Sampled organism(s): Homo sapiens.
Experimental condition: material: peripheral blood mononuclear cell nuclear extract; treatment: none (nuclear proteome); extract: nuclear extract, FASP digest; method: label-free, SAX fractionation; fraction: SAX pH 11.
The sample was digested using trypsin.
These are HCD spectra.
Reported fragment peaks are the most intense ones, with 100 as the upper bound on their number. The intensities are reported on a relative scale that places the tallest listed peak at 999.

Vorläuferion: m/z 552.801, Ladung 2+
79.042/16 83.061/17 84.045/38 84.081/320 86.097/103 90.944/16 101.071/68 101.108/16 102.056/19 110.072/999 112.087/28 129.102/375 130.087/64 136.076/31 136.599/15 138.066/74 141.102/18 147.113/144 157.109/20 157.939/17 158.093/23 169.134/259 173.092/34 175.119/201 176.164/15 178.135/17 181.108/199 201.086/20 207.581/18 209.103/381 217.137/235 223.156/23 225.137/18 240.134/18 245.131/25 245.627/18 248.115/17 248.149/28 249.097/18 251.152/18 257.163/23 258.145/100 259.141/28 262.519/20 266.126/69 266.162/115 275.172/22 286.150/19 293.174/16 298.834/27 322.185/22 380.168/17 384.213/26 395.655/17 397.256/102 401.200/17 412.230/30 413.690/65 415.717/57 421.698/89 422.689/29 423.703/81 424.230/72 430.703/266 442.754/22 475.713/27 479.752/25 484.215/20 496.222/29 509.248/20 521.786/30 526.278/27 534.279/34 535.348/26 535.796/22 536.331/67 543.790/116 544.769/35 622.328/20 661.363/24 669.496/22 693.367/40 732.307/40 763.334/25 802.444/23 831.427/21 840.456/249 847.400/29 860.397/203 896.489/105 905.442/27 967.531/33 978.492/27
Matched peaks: 147.113 -> y1 +K, 275.172 -> y2 +Q, 412.230 -> y3 +H, 526.278 -> y4 +N, 896.489 -> y8, 967.531 -> y9 +A, 209.103 -> b2 +HA, 266.126 -> b3 +G, 693.367 -> b7, 415.717 -> b8++ +H, 479.752 -> b9++ +Q, 129.102 -> y1-H2O, 130.087 -> y1-NH3, 257.163 -> y2-H2O, 258.145 -> y2-NH3, 509.248 -> y4-NH3, 622.328 -> y5-NH3, 248.115 -> b3-H2O, 181.108 -> a2, 543.790 -> prec-H2O++, 380.168 -> NHQ internal, 84.045 -> immonium Q-NH3, 84.081 -> immonium K-NH3, 86.097 -> immonium L/I, 101.071 -> immonium Q, 101.108 -> immonium K, 110.072 -> immonium H
Putative peptide: HAGSLLNHQK (99%)
Backbone bonds with an ion: 7 of 9
Protein: Zinc finger protein 646 (ZNF646, O15015)
Organism: Homo sapiens